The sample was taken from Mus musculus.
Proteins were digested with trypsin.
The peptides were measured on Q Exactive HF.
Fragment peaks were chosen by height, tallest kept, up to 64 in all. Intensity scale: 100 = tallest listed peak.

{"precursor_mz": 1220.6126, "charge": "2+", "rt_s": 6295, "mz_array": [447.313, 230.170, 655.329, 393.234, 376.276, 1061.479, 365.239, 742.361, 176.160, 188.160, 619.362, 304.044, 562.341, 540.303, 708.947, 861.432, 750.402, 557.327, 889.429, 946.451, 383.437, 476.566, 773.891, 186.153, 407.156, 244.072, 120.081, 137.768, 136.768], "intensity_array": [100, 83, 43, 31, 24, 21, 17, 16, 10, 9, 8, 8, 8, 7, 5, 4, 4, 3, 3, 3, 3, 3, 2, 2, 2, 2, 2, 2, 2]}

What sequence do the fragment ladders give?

Charge 2+ and m/z 1220.6126 put the neutral mass of the precursor at 2439.211 Da.

y ions read from the C-terminal end; the starting point is water plus a proton (19.018):
y1 376.276: +357.258 = K(+229.16)
y2 447.313: +71.037 = A
y3 562.341: +115.028 = perhaps D
y4 619.362: +57.021 = G
y5 750.402: +131.040 = M
Remaining mass between the last y ion and MH+: 1689.82 = a gap (residues unknown)

b ladder (N-terminus first), start = proton (1.007):
b1 393.234: +392.227 = Y with the terminal +229.16
b2 540.303: +147.069 = F
b3 655.329: +115.026 = D
b4 742.361: +87.032 = S
b5 889.429: +147.068 = F
b6 946.451: +57.022 = G
b7 1061.479: +115.028 = D

Joining the ladders at b 1061.479 and y 750.402: 629.34 = a gap (residues unknown)

Partial sequence: (+229.16)-YFDSFGD[629.34]MG[115.028]AK(+229.16).

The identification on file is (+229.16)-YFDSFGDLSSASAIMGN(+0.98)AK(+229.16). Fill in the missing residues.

629.34: LSSASAI, 629.338 by calculation
115.028: N(+0.98), 115.027 by calculation
Calculated mass 2439.203 Da; observed 2439.211 Da.

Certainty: 99%
Annotated peaks: 120.081 -> imm. F, 230.170 -> cleaved tag, 365.239 -> a1, 376.276 -> y1, 393.234 -> b1, 407.156 -> int. DSFG, 447.313 -> y2, 540.303 -> b2, 562.341 -> y3, 619.362 -> y4, 655.329 -> b3, 742.361 -> b4, 750.402 -> y5, 861.432 -> a5, 889.429 -> b5, 946.451 -> b6, 1061.479 -> b7